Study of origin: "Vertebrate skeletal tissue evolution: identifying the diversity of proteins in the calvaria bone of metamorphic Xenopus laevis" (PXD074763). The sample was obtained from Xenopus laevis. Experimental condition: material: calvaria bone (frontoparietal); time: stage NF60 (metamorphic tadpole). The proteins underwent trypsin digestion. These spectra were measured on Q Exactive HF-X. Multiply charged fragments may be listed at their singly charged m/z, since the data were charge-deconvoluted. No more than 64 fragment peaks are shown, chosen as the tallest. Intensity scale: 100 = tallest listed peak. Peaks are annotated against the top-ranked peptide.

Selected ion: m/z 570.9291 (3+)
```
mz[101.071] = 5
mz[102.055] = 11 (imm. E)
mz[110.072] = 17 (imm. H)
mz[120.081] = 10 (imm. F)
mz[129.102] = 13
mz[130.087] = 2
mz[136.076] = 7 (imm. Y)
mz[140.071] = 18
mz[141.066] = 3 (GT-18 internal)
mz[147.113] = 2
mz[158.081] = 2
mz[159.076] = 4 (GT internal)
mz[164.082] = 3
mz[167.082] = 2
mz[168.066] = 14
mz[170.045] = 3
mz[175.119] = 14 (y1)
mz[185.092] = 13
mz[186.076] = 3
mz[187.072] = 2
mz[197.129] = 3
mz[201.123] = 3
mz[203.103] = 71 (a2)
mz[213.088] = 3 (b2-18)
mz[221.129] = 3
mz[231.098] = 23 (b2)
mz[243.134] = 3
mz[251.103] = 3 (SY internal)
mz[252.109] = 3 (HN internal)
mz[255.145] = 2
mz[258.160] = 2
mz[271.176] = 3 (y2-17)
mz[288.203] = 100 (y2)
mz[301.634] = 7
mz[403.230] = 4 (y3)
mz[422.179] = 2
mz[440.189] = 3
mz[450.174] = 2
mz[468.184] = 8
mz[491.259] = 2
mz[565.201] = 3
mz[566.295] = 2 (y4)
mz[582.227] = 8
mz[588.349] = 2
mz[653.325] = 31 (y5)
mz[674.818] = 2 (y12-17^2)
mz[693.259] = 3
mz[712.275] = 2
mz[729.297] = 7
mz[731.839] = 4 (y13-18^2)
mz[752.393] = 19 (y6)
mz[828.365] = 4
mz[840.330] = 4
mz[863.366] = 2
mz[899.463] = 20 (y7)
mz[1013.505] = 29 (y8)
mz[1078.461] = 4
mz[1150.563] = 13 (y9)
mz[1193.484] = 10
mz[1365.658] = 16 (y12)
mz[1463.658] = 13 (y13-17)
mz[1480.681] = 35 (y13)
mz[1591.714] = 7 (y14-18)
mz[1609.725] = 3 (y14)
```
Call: TEN[Deamidated]GGTHNFVSYDIR, probable
Modifications: deamidation on N3 | Chemical formula: C73H107N21O27 | Theoretical neutral mass: 1709.7645 Da | Error: +0.6 ppm | Explained intensity: 73% | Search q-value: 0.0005 | Residues whose order the peaks leave open: G4-T6